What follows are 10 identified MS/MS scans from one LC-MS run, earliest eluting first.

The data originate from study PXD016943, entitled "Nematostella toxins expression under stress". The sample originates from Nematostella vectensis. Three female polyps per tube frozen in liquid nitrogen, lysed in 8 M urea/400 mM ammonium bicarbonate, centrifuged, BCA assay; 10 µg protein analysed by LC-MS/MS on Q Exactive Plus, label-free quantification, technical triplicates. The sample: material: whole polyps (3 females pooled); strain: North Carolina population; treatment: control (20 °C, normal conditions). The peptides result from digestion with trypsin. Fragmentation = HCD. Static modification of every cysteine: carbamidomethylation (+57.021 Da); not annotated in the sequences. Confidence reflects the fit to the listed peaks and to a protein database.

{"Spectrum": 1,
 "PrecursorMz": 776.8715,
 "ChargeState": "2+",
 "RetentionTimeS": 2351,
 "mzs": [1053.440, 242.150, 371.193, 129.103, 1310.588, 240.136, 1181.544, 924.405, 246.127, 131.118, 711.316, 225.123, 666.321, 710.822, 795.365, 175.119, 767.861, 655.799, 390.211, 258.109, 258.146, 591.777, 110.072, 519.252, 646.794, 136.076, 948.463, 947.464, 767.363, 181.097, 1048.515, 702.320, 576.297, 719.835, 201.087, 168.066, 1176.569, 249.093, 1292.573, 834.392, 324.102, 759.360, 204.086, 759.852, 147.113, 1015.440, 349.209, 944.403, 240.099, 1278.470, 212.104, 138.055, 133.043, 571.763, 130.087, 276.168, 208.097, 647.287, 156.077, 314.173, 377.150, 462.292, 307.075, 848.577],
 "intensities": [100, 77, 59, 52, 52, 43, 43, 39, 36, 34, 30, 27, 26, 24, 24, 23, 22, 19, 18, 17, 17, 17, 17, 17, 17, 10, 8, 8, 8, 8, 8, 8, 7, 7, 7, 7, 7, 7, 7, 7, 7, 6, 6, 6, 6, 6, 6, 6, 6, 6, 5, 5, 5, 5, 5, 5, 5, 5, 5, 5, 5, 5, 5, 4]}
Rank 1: M(+15.99)TQQTLEETQAEK, probable
Identified fragments:
- 129.103: y1-H2O
- 767.861: precursor-H2O++
- 258.146: y2-H2O
- 948.463: y8 isotope
- 947.464: y8
- 1048.515: y9
- 702.320: b6-NH3
- 576.297: y5
- 1176.569: y10
- 249.093: b2
- 834.392: y7
- 147.113: y1
- 130.087: y1-NH3
- 377.150: b3

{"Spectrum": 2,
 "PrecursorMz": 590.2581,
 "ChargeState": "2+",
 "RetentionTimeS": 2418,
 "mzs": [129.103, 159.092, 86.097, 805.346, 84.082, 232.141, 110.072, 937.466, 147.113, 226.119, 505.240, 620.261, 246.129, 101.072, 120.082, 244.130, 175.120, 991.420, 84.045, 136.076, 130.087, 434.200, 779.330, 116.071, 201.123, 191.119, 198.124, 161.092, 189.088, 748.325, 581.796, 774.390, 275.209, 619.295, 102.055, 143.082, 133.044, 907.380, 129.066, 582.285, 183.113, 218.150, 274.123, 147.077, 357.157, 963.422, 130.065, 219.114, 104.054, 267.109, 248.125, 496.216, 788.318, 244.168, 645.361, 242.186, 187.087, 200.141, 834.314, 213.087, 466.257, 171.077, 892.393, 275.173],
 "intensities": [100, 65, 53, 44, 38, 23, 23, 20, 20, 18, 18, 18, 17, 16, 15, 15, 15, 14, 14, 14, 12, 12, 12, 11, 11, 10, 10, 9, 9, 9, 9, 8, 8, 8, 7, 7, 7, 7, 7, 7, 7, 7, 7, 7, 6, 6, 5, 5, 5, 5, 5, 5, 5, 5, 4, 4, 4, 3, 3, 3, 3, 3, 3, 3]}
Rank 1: STWGQDASDGR, confident
Identified fragments:
- 159.092: imm(W)
- 805.346: y8
- 232.141: y2
- 505.240: y5
- 620.261: y6
- 101.072: imm(Q)
- 175.120: y1
- 991.420: y9
- 84.045: imm(Q-NH3)
- 434.200: y4
- 161.092: a2
- 189.088: b2
- 748.325: y7
- 357.157: b3-H2O
- 496.216: y9++
- 788.318: y8-NH3
- 171.077: b2-H2O

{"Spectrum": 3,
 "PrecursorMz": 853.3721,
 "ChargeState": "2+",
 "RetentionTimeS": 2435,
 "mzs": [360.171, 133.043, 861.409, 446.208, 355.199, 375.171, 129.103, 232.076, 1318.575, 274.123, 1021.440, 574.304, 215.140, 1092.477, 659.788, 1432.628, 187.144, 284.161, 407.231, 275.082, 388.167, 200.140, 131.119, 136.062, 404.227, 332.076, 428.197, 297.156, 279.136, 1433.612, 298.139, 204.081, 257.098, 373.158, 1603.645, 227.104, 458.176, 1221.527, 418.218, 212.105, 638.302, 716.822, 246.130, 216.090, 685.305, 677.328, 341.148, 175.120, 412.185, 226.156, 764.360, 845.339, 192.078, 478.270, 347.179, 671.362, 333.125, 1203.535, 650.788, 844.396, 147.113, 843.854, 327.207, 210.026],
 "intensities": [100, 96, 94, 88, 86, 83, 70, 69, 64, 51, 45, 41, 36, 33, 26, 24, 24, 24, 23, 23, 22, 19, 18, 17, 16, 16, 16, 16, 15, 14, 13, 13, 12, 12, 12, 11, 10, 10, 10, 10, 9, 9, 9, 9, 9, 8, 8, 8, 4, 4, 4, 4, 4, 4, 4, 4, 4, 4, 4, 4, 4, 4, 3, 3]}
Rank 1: ICNPEACPSGTDTQR, confident
Identified fragments:
- 360.171: a3
- 133.043: imm(C(cam))
- 861.409: y8
- 1318.575: y12
- 274.123: b2
- 1021.440: y9
- 1092.477: y10
- 659.788: y12++
- 1432.628: y13
- 388.167: b3
- 404.227: y3
- 298.139: internal PEA
- 458.176: internal PEAC
- 1221.527: y11
- 716.822: y13++
- 246.130: a2
- 685.305: b6
- 677.328: y6
- 341.148: internal NPE
- 175.120: y1
- 412.185: internal NPEA
- 764.360: y7
- 845.339: b7
- 1203.535: y11-H2O
- 650.788: y12-H2O++
- 844.396: y8-NH3

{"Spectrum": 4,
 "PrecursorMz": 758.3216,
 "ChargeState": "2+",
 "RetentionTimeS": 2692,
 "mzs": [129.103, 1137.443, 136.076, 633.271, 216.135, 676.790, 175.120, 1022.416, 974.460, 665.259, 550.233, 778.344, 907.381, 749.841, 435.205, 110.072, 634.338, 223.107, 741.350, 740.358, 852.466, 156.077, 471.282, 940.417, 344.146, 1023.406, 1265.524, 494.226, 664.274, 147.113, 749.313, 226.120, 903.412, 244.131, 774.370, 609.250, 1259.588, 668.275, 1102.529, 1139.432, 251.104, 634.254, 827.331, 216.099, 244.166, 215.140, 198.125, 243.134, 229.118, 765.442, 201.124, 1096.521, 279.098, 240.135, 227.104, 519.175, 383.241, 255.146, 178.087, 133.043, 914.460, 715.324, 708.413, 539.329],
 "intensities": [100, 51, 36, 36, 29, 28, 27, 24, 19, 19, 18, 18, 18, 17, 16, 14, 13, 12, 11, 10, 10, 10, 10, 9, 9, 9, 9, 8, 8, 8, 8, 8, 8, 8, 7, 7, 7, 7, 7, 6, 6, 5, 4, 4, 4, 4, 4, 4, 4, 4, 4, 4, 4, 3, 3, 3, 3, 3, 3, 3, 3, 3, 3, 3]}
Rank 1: YSKDDELDDMER, confident
Identified fragments:
- 1137.443: y9
- 136.076: imm(Y)
- 633.271: y10++
- 216.135: internal SK
- 676.790: y11++
- 175.120: y1
- 1022.416: y8
- 665.259: y5
- 550.233: y4
- 778.344: y6
- 907.381: y7
- 435.205: y3
- 223.107: a2
- 344.146: internal LDD
- 494.226: b4
- 749.313: precursor-H2O++
- 244.131: internal KD
- 609.250: b5
- 668.275: y11-NH3++
- 251.104: b2
- 215.140: internal EL-CO
- 198.125: internal SK-H2O
- 243.134: internal EL
- 229.118: internal LD
- 201.124: internal LD-CO

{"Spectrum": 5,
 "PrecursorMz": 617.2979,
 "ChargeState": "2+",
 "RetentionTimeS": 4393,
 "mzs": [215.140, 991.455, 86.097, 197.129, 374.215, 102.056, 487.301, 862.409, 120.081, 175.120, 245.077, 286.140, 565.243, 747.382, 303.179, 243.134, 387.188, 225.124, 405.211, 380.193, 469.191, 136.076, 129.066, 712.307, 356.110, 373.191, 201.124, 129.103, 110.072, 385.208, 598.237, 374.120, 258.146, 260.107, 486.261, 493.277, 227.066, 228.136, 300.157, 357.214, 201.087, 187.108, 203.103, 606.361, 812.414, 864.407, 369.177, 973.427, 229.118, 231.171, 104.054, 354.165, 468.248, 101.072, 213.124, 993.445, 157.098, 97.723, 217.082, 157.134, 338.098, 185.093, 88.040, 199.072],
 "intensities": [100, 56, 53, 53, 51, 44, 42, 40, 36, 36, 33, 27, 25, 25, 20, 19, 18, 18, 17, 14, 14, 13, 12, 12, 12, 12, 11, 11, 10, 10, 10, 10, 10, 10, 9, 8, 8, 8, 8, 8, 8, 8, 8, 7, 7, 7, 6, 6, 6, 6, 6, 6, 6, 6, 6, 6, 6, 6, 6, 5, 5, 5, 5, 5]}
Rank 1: EIEDEMLAQR, confident
Identified fragments:
- 215.140: a2
- 991.455: y8
- 86.097: imm(L/I)
- 374.215: y3
- 102.056: a1
- 487.301: y4
- 862.409: y7
- 175.120: y1
- 245.077: internal ED
- 747.382: y6
- 303.179: y2
- 243.134: b2
- 225.124: b2-H2O
- 469.191: b4-H2O
- 356.110: internal EDE-H2O
- 598.237: b5-H2O
- 374.120: internal EDE
- 227.066: internal ED-H2O
- 104.054: imm(M)
- 354.165: b3-H2O
- 101.072: imm(Q)
- 217.082: internal ED-CO
- 88.040: imm(D)

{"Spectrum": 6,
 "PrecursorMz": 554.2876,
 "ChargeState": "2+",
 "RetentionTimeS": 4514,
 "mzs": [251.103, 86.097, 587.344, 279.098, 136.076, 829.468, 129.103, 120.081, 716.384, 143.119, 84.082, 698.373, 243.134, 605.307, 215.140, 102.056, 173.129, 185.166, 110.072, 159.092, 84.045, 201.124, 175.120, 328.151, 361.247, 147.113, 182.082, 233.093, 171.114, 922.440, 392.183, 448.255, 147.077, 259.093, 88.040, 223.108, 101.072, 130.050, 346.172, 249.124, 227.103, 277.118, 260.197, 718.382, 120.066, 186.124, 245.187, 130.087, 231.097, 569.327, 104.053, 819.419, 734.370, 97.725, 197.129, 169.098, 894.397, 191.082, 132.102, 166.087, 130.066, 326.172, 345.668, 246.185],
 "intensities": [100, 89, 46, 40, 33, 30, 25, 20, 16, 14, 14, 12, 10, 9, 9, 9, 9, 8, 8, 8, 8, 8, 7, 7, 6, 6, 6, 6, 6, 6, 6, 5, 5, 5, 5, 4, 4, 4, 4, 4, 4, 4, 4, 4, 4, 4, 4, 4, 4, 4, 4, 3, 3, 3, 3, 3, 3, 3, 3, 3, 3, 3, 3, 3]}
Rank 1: DYLEPETIK, confident
Identified fragments:
- 251.103: a2
- 86.097: imm(L/I)
- 587.344: y5
- 279.098: b2
- 136.076: imm(Y)
- 829.468: y7
- 129.103: y1-H2O
- 716.384: y6
- 84.082: imm(K-NH3)
- 698.373: y6-H2O
- 243.134: internal LE
- 215.140: internal TI
- 102.056: imm(E)
- 84.045: imm(E-H2O)
- 328.151: internal PET
- 361.247: y3
- 147.113: y1
- 392.183: b3
- 88.040: a1
- 227.103: internal EP
- 260.197: y2
- 130.087: y1-NH3
- 231.097: internal ET
- 569.327: y5-H2O
- 197.129: internal TI-H2O

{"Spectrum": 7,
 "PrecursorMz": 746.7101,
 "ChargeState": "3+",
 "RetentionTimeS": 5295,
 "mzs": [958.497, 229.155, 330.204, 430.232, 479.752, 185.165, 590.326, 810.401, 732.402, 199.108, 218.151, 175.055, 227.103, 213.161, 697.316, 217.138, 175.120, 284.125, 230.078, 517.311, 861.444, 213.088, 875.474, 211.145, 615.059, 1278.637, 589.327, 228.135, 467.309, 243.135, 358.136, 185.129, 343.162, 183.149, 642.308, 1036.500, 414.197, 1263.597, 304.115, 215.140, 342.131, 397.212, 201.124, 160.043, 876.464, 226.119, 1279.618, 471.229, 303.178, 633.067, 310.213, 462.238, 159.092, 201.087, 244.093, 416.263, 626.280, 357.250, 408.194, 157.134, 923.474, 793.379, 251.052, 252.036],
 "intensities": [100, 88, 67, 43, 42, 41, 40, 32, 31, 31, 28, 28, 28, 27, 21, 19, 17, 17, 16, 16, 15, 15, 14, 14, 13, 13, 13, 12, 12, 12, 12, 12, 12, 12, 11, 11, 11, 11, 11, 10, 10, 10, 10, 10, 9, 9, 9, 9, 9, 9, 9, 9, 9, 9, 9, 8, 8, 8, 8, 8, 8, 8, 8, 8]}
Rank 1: LANDPDAIINDQPESQTLQR, confident
Identified fragments:
- 958.497: y8
- 430.232: internal SQTL
- 479.752: y8++
- 810.401: b8
- 732.402: y6
- 697.316: b7
- 175.120: y1
- 284.125: internal PDA
- 517.311: y4
- 861.444: y7
- 358.136: internal NDQ
- 185.129: b2
- 343.162: internal IND
- 414.197: b4
- 1263.597: b12-NH3
- 397.212: internal PDAI
- 303.178: y2
- 416.263: y3
- 626.280: b6
- 157.134: a2
- 793.379: b8-NH3

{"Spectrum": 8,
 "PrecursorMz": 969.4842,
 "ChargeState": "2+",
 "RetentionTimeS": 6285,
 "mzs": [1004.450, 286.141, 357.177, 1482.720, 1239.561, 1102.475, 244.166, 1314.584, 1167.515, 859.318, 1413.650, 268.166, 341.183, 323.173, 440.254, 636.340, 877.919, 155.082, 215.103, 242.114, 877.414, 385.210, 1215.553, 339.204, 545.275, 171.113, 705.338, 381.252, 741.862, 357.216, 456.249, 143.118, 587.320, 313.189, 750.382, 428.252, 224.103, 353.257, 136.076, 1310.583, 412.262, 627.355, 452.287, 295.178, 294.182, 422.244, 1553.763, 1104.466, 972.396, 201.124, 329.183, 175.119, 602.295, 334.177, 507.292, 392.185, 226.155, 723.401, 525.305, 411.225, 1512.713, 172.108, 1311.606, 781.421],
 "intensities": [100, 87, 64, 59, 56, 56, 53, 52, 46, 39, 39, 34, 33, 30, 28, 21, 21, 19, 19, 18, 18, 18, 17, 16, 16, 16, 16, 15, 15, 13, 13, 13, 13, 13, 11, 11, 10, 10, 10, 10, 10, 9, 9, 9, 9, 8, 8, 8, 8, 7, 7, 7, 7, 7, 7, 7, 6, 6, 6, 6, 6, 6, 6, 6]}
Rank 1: ALPGSVVFYPSDAVACER, confident
Identified fragments:
- 1004.450: y9
- 286.141: internal DAV
- 357.177: internal DAVA
- 1314.584: y11
- 1167.515: y10
- 1413.650: y12
- 268.166: internal LPG
- 341.183: internal PGSV
- 440.254: internal PGSVV
- 877.919: y16++ isotope
- 242.114: internal PGS
- 877.414: y16++
- 339.204: b4
- 705.338: y6
- 587.320: internal PGSVVF
- 224.103: internal PGS-H2O
- 136.076: imm(Y)
- 175.119: y1
- 507.292: b6-H2O
- 525.305: b6
- 1512.713: y13

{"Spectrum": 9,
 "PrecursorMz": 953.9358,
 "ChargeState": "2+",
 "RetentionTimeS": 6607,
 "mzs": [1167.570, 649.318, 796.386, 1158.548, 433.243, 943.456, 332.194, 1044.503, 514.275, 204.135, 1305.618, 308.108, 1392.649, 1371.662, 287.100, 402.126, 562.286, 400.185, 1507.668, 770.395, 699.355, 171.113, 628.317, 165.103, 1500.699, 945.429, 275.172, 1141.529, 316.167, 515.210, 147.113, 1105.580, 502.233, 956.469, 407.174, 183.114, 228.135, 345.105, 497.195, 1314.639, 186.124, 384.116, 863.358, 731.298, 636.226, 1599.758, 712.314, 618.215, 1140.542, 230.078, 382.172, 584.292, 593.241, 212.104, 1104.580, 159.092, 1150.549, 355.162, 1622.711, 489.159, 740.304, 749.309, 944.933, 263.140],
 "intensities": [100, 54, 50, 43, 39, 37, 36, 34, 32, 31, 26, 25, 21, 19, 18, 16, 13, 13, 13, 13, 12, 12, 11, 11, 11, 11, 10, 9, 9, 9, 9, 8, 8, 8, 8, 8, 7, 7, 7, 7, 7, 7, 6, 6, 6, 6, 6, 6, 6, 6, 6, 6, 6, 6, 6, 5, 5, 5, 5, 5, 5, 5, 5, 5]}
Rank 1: FCVEGFPNWAANPGNAR, probable
Identified fragments:
- 1167.570: y11
- 514.275: y5
- 308.108: b2
- 1371.662: y13
- 770.395: y8
- 699.355: y7
- 628.317: y6
- 1500.699: y14
- 945.429: precursor-NH3++
- 956.469: y9
- 407.174: b3
- 1314.639: y12
- 1599.758: y15
- 712.314: a6
- 584.292: y11++
- 593.241: b5
- 159.092: imm(W)
- 1150.549: y11-NH3
- 740.304: b6
- 944.933: precursor-H2O++

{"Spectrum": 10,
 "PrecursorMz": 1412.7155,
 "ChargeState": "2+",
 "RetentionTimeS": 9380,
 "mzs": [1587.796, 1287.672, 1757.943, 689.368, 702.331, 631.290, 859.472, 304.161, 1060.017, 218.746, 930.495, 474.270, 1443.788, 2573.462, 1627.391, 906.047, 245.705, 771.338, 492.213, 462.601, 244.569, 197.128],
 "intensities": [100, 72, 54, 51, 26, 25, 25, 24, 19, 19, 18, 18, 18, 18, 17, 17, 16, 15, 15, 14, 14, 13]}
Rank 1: GFDTALSDLFGLGSGVSGNVAAVSQAVER, probable
Identified fragments:
- 1587.796: y17
- 1287.672: y13
- 1757.943: y19
- 689.368: y6
- 859.472: y8
- 304.161: y2
- 930.495: y9
- 474.270: y4
- 1443.788: y15
- 492.213: b5